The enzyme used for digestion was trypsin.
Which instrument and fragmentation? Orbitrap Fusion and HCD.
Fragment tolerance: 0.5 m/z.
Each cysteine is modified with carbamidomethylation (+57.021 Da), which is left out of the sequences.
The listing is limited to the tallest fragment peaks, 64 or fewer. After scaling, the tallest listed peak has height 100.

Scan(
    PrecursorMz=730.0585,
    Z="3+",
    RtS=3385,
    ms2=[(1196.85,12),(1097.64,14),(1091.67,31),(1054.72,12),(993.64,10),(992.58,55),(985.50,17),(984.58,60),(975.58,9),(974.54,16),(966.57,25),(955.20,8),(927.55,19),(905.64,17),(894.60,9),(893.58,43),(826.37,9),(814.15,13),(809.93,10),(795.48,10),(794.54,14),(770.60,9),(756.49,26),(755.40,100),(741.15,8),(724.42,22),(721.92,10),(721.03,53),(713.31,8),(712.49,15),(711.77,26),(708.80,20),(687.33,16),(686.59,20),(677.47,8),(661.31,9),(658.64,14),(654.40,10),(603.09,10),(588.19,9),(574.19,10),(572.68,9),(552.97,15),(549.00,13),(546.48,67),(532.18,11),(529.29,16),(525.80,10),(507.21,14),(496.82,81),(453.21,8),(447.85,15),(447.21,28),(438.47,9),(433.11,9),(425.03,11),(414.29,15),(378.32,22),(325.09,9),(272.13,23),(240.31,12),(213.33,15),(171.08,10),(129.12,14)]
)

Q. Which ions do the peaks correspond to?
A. 272.13 y2 +PR, 414.29 y4 +AA, 529.29 y5 +D, 755.40 y7 +PE, 378.32 y7^2, 826.37 y8 +A, 927.55 y9 +T, 984.58 y10 +G, 1097.64 y11 +I, 794.54 b8, 893.58 b9 +V, 447.21 b9^2, 992.58 b10 +V, 496.82 b10^2, 1091.67 b11 +V, 546.48 b11^2, 603.09 b12^2 +I, 677.47 b7-H2O, 974.54 b10-H2O, 724.42 precursor-H2O^3, 756.49 y7 M+1, 894.60 b9 M+1, 985.50 y10 M+1, 993.64 b10 M+1

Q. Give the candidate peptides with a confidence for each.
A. EGPPKGEVVVVIGTAPEDAAPR
Posterior probability: 99%